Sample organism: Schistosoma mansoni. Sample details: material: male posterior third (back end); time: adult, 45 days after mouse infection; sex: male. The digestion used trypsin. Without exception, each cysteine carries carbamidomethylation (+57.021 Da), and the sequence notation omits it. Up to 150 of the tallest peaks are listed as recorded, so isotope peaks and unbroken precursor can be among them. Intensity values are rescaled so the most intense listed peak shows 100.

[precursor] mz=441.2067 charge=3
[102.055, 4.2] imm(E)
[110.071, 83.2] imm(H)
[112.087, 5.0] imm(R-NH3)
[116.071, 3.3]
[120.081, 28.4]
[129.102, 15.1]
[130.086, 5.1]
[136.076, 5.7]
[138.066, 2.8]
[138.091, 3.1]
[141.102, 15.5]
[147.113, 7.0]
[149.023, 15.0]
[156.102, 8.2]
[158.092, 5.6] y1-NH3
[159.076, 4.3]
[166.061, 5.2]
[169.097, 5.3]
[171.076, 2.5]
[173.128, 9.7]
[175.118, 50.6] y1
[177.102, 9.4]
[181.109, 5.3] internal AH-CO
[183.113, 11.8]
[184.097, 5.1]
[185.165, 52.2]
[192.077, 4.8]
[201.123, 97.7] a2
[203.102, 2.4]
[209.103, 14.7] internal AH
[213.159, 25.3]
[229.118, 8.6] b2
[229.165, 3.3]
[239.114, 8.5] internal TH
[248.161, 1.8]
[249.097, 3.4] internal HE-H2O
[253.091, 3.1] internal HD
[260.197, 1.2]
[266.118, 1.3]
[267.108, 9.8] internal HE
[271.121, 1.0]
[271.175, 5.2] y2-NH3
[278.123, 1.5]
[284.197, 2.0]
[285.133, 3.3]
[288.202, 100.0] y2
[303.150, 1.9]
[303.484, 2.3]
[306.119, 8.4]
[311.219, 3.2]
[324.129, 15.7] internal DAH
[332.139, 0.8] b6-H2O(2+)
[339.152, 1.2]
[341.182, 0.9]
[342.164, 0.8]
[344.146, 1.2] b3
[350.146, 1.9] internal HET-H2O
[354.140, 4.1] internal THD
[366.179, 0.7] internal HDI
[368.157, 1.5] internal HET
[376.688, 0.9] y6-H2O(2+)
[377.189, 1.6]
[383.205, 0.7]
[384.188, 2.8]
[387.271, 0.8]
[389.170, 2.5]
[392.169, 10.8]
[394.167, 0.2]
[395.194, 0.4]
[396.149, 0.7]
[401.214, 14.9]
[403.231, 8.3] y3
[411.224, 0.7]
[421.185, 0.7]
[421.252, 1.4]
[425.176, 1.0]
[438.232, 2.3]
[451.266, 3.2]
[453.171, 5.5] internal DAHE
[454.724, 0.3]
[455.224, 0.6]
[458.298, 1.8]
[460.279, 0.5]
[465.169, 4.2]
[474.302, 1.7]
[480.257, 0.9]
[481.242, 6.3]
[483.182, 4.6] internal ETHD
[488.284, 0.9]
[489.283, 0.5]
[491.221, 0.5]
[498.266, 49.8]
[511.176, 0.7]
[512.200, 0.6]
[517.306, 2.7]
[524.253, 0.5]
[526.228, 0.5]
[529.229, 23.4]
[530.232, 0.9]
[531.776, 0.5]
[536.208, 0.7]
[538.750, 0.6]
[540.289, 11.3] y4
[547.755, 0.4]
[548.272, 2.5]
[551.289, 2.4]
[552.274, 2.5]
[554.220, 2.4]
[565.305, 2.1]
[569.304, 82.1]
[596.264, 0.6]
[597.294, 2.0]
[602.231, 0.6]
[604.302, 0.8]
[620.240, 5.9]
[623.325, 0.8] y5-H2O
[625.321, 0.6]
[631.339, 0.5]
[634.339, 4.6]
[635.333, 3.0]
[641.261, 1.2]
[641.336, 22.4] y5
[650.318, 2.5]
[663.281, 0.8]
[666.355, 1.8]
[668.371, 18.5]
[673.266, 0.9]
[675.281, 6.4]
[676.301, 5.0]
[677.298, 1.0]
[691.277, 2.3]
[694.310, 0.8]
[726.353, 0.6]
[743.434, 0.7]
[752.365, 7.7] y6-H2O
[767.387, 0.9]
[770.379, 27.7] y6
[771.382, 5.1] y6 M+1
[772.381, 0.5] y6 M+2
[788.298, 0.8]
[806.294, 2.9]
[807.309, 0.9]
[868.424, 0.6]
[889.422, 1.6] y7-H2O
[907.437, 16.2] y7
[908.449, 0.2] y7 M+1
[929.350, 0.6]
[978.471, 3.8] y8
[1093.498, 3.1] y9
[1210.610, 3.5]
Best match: DLDAHETHDIR [good]
Calculated mass: 1320.6058 Da
Intensity explained: 48%
Cleavages seen: 9 of 10
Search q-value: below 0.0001
Stretches of unproven order: D1-L2